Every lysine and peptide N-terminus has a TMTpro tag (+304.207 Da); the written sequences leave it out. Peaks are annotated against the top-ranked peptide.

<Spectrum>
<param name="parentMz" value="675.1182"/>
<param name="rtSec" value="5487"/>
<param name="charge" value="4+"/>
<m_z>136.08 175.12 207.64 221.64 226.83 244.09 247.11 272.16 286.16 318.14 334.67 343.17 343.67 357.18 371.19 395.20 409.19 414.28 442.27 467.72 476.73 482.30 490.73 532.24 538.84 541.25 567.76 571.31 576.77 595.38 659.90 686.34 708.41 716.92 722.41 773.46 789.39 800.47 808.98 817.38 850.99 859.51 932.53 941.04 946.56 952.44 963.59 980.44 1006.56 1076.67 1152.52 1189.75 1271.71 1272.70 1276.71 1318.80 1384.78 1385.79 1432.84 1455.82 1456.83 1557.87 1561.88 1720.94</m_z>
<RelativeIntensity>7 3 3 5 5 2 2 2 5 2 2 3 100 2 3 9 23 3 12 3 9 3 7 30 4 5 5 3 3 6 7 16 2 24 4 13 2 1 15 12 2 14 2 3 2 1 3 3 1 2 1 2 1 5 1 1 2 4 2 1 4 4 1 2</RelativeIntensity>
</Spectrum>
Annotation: y1 (175.12); y5 (963.59); y5(2+) (482.30); y6 (1076.67); y6(2+) (538.84); y7 (1189.75); y7(2+) (595.38); y8 (1318.80); y8(2+) (659.90); y9 (1432.84); y9(2+) (716.92); y10(2+) (773.46); y11(2+) (808.98); y12(2+) (859.51); y13(2+) (941.04); y14(2+) (1006.56); b1 (442.27); b1(2+) (221.64); b2 (571.31); b2(2+) (286.16); b3 (686.34); b3(2+) (343.67); b4 (817.38); b4(2+) (409.19); b5 (980.44); b5(2+) (490.73); b6(2+) (541.25); b7 (1152.52); b7(2+) (576.77); y5-17 (946.56); y9-17(2+) (708.41); y11-17(2+) (800.47); y12-17(2+) (850.99); y13-17(2+) (932.53); b3-18(2+) (334.67); b6-18(2+) (532.24); b7-18(2+) (567.76); a1 (414.28); a4 (789.39); a5 (952.44); internal NE (244.09); internal INE (357.18); immonium Y (136.08)
Peptide call: HEDMYTAINELINKLER [confident, 99%]
PTMs: only the fixed ones
Theoretical neutral mass: 2696.4453 Da
Mass error: -0.6 ppm
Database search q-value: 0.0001
Order not shown by the fragments: N13-E16

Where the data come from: Proteins were subjected to digestion with trypsin. The instrument used was Orbitrap Fusion Lumos.